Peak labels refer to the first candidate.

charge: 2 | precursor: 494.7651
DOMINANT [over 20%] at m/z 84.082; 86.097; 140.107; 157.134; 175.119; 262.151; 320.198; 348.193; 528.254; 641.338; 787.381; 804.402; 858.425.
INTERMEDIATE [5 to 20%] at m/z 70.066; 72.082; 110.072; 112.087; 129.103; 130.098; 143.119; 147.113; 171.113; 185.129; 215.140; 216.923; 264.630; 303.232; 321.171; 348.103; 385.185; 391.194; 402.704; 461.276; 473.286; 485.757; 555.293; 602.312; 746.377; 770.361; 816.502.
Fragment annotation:
mz,ion
175.119,y1
262.151,y2
391.194,y3
528.254,y4
264.630,y4^2+
641.338,y5
321.171,y5^2+
804.402,y6
402.704,y6^2+
348.193,b2
461.276,b3
787.381,y6-17
157.134,a1
320.198,a2
485.757,parent-18^2+
86.097,L/I immonium
110.072,H immonium
112.087,R-17 immonium
First choice: K(+56.03)YLHESR
Assignment confidence: moderate
Alternatives: (+56.03)-KYLHESR - very weak
Species: Homo sapiens

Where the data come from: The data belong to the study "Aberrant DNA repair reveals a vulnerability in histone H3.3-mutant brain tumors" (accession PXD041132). Material from Homo sapiens was analysed. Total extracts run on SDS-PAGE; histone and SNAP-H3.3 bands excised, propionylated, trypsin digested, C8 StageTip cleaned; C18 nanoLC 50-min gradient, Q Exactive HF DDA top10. The sample: strain: U2OS; material: cells (histone gel bands from total extract). For digestion, trypsin was used. Instrument used: Q Exactive HF. Fragmentation used: HCD.